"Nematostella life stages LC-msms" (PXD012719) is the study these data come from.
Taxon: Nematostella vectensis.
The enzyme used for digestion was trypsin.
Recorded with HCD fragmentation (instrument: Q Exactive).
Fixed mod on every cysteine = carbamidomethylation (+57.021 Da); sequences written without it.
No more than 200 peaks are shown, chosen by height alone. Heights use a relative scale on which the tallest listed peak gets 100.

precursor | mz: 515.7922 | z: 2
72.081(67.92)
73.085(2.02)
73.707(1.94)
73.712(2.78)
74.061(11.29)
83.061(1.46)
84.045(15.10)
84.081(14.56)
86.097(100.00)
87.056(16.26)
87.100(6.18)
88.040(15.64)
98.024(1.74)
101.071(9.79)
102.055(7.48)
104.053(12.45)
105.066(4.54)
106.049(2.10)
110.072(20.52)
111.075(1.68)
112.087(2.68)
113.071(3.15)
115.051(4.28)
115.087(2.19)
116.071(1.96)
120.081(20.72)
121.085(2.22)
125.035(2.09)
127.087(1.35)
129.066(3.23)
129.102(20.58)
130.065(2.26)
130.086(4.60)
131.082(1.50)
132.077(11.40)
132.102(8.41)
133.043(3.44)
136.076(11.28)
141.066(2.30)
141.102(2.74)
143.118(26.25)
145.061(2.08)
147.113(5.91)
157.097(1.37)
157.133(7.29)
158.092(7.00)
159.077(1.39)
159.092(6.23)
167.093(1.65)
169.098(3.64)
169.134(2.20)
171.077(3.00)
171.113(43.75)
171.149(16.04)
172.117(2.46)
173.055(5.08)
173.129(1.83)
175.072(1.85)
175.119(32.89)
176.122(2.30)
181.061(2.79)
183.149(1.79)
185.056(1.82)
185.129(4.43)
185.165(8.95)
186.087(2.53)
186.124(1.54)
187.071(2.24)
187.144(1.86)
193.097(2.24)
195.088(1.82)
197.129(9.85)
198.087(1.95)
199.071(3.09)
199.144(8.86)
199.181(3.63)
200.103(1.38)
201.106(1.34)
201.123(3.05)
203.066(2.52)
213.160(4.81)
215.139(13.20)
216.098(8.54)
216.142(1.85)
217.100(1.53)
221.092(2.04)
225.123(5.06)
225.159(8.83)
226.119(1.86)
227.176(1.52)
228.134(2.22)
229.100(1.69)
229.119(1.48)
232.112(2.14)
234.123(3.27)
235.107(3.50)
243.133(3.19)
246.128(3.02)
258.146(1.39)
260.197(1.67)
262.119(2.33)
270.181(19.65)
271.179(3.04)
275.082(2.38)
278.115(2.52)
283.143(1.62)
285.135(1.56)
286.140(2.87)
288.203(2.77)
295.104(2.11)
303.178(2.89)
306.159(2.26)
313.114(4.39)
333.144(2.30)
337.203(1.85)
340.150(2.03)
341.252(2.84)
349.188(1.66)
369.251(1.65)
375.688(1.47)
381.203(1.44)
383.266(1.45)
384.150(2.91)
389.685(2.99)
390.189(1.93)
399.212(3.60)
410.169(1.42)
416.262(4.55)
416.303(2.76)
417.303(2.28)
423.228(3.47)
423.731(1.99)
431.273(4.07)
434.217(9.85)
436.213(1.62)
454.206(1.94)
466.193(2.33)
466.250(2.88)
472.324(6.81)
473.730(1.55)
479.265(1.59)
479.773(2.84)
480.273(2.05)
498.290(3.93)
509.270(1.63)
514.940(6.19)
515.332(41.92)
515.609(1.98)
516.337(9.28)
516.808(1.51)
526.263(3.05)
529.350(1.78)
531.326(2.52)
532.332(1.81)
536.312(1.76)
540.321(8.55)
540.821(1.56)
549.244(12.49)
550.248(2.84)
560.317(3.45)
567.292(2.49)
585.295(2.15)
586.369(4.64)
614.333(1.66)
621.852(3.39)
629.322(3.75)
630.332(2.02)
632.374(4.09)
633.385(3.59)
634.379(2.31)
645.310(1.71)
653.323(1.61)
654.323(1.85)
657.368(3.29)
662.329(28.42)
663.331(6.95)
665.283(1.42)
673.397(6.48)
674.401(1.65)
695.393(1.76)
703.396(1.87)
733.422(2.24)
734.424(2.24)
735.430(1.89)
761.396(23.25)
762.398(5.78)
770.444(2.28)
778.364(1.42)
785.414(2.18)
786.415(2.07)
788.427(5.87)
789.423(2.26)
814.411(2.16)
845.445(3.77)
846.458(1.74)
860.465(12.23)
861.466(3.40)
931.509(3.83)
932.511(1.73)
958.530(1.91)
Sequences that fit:
1. VAVVLDQMR [0.90]
Mods: none; Formula: C44H79N13O13S; Mass error: +5.6 ppm; Intensity explained: 46%; Protein match: ADP-dependent glucokinase (NEMVEDRAFT_v1g230488, A7SLP2); Protein's organism: Nematostella vectensis; Order taken from the database: none
Peak annotations:
- 175.119: y1 +R
- 306.159: y2 +M
- 434.217: y3 +Q
- 549.244: y4 +D
- 662.329: y5 +L
- 761.396: y6 +V
- 381.203: y6++
- 860.465: y7 +V
- 931.509: y8 +A
- 466.250: y8++
- 171.113: b2 +VA
- 270.181: b3 +V
- 369.251: b4 +V
- 158.092: y1-NH3
- 143.118: a2
- 341.252: a4
- 171.149: int(VV-CO)
- 185.165: int(VL-CO)
- 199.144: int(VV)
- 201.123: int(LD-CO)
- 213.160: int(VL)
- 229.119: int(LD)
- 383.266: int(AVVL)
- 72.081: V immonium
- 84.045: Q-NH3 immonium
- 86.097: L/I immonium
- 88.040: D immonium
- 101.071: Q immonium
- 104.053: M immonium
- 112.087: R-NH3 immonium
- 73.085: V immonium 13C
- 87.100: L/I immonium 13C
- 172.117: b2 13C
- 176.122: y1 13C
- 550.248: y4 13C
- 663.331: y5 13C
- 762.398: y6 13C
- 861.466: y7 13C
- 932.511: y8 13C